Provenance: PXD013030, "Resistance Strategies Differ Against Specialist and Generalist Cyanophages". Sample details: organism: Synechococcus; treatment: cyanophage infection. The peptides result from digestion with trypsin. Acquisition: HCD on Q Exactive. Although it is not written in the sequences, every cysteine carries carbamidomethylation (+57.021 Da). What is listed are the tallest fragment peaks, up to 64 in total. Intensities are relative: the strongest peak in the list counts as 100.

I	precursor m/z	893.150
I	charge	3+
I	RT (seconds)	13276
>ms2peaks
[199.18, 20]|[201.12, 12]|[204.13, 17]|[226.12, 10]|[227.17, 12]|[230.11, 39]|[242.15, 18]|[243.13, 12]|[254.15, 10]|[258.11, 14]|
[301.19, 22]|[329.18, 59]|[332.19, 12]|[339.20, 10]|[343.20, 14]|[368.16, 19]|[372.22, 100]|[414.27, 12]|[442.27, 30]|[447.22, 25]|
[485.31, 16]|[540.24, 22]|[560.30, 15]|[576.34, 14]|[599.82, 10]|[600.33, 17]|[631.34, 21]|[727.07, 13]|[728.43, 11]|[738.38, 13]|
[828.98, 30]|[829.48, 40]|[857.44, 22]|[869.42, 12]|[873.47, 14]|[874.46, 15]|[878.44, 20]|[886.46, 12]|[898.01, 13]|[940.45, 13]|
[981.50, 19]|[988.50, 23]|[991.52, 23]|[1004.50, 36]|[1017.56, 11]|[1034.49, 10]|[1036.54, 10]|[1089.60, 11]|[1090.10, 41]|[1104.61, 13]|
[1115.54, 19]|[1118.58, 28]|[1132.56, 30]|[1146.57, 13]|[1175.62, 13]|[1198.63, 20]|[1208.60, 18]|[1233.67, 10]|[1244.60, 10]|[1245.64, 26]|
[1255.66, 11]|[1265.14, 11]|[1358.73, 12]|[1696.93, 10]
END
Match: SAAVLPEGQQPLQLLQFEQDLPAGK
Confidence: good, 90%
Next best: n/a
Modified residues: none | Elemental formula: C120H193N31O38 | Theoretical neutral mass: 2676.4123 Da | Order taken from the database: S1-A3, P6-Q10, P11-Q13, E18-Q19, P22-A23, G24-K25
Peak identities:
y2 204.13
PAG internal 226.12
b3 230.11
AAV internal 242.15
a4 301.19
b4 329.18
QPL internal 339.20
y4 372.22
a5 414.27
b5 442.27
y5 485.31
PEGQQ internal 540.24
y6 600.33
y8 857.44
b10 981.50
y9 1004.50
y10-NH3 1115.54
y20(2+) 1118.58
y10 1132.56
y12 1358.73
y15 1696.93